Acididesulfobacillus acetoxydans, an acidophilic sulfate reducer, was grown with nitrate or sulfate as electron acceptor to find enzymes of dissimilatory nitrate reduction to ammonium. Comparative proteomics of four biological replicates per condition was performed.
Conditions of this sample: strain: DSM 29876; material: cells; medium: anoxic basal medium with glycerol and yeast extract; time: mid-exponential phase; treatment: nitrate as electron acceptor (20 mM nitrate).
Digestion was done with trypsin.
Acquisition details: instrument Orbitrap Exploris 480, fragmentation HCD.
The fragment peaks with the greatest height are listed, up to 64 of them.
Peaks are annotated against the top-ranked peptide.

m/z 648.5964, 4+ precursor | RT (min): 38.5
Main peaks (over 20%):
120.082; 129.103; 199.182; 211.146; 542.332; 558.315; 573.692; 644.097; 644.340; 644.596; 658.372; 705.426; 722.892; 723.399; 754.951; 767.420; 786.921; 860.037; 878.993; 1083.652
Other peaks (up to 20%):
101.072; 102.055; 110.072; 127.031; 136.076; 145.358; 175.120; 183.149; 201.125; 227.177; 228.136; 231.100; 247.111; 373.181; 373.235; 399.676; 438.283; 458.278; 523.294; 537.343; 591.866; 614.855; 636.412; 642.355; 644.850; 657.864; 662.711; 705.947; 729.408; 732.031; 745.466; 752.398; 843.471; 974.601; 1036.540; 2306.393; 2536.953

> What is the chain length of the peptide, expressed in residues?
A total of 23 residues.

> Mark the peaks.
175.120 is y1, 458.278 is y8^2+, 558.315 is y10^2+, 614.855 is y11^2+, 658.372 is y12^2+, 722.892 is y13^2+, 786.921 is y14^2+, 843.471 is y15^2+, 878.993 is y16^2+, 662.711 is y18^3+, 767.420 is y21^3+, 101.072 is a1, 644.097 is precursor-H2O^4+, 644.340 is precursor-NH3^4+, 102.055 is imm E, 136.076 is imm Y, 644.596 is precursor-NH3^4+ iso1, 644.850 is precursor-NH3^4+ iso2, 723.399 is y13^2+ iso1

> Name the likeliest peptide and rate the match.
QYDAQTKALQESIAELRAELASR
Estimated confidence: confident, 99%
Also possible: none

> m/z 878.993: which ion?
m/z 878.993 is labelled y16^2+, which refers to the last 16 residues (ALQESIAELRAELASR), charge 2+.

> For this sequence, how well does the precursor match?
Expected m/z 648.5910; deviation +8.2 ppm.

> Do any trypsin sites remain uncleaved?
The chain stayed uncut after K7 and R17, which makes 2.

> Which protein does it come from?
Uncharacterized protein (DEACI_2558, A0A8S0XXP1), residues 57 to 79.